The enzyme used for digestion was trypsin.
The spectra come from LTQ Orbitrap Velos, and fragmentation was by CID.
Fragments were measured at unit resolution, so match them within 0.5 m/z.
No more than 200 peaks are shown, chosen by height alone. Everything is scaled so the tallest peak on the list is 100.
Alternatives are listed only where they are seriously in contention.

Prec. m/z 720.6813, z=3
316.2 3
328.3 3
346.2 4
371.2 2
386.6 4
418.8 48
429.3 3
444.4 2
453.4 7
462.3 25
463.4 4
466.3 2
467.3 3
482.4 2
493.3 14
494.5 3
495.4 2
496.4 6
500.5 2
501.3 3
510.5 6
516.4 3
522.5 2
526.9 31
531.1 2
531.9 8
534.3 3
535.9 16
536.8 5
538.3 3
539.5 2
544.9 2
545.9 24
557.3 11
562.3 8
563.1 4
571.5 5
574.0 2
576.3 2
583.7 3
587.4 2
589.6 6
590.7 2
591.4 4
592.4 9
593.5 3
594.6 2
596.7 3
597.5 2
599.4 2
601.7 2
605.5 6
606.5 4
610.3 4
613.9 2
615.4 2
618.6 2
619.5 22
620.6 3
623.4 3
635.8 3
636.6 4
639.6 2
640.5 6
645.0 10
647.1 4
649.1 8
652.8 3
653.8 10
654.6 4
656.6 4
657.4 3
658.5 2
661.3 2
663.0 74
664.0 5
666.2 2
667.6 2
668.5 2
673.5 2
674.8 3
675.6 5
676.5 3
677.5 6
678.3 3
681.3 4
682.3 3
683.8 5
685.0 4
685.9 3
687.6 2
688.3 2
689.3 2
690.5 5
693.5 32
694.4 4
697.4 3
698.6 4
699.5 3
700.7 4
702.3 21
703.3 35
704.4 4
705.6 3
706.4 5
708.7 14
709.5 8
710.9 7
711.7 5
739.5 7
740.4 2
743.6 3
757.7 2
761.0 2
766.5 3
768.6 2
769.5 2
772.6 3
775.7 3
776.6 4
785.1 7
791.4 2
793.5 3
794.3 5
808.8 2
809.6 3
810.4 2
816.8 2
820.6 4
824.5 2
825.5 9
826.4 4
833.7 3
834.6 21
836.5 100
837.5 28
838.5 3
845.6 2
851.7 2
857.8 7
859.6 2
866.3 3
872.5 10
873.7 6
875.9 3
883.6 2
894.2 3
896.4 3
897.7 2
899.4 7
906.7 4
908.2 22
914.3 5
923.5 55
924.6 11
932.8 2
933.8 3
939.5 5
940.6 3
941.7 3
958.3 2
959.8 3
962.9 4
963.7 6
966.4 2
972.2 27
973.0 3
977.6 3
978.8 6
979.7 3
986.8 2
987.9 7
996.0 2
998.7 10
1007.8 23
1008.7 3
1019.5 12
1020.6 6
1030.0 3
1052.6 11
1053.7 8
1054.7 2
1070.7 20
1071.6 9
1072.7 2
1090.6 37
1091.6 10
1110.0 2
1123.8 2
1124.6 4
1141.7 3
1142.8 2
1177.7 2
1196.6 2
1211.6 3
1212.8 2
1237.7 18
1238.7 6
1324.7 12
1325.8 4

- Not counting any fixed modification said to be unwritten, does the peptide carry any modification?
  Yes, modified as follows: oxidation on M14.

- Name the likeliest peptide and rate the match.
  GEEIKGEEFAFSPM(+15.99)VFQAK
Posterior probability: 0.99

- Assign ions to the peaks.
  836.5 y7
663.0 b12++
923.5 y8
418.8 y7++
1090.6 b10
526.9 y9-H2O++
837.5 y7 13C
972.2 b17++
462.3 y8++
545.9 b10++
1007.8 b18++
908.2 b16++
619.5 b11++
834.6 b15++
1070.7 y9
1237.7 b11
535.9 y9++
493.3 y4
1019.5 b9
1324.7 b12
924.6 y8 13C
557.3 b5
872.5 b8
1091.6 b10 13C
998.7 b18-H2O++
653.8 b12-H2O++
645.0 y11++
1071.6 y9 13C
825.5 b15-H2O++
592.4 y5
562.3 y10-H2O++
739.5 y6
1238.7 b11 13C
1020.6 b9 13C
1325.8 b12 13C
346.2 y3
429.3 b4
316.2 b3
494.5 y4 13C
593.5 y5 13C
740.4 y6 13C

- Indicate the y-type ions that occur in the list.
  y3, y4, y5, y6, y7, y8, y9 and y11.

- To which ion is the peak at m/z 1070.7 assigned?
  m/z 1070.7 is due to y9, that is, the last 9 residues (FSPMVFQAK), charge 1+.

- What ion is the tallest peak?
  The ion observed at m/z 836.5 is y7. It represents the last 7 residues (PMVFQAK), charge 1+.